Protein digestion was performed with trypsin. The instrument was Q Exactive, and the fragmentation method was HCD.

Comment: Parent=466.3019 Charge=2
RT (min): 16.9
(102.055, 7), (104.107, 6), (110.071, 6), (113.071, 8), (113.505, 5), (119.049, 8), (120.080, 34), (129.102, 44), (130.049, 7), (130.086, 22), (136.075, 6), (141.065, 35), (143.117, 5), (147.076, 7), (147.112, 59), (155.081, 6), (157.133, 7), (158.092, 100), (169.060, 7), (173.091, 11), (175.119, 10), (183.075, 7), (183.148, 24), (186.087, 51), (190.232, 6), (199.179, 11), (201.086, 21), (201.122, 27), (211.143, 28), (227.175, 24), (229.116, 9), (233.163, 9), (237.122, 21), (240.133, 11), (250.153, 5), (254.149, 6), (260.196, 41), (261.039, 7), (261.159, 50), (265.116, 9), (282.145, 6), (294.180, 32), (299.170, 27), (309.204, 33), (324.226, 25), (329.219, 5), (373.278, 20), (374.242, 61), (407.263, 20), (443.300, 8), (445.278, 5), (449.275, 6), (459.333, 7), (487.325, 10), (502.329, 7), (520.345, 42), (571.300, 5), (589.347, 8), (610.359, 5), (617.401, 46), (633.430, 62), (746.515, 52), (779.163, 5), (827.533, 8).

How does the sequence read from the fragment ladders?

The precursor m/z of 466.3019 at charge 2+ translates to a neutral mass of 930.589 Da.

y series read C-terminus first; origin at water plus a proton (19.018):
y1 147.112: +128.094 = K
y2 260.196: +113.084 = L/I
y3 373.278: +113.082 = L/I
y4 520.345: +147.067 = F
y5 633.430: +113.085 = L/I
y6 746.515: +113.085 = L/I
Step from the last y ion to MH+: 185.08 = maybe A + N, or G + Q; order not shown

b ladder as read from the N-terminus, with a proton (1.007) as the base:
b2 186.087: +185.080 = maybe A + N, or G + Q; order not shown
b3 299.170: +113.083 = L/I

Result: [185.080 Da]LLFLLK, incomplete where a mass is shown. Any L could be I.

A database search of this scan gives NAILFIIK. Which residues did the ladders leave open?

185.080 = NA (calculated 185.080)
The whole peptide comes to 930.590 Da, against 930.589 measured.

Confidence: 99%
What each peak is:
mz,ion
120.080,imm. F
129.102,y1-H2O
130.086,y1-NH3
147.112,y1
158.092,a2
169.060,b2-NH3
186.087,b2
199.179,int. IL-CO
227.175,int. IL
233.163,int. LF-CO
260.196,y2
261.159,int. LF
282.145,b3-NH3
299.170,b3
373.278,y3
374.242,int. ILF
445.278,int. AILF
487.325,int. ILFI
520.345,y4
633.430,y5
746.515,y6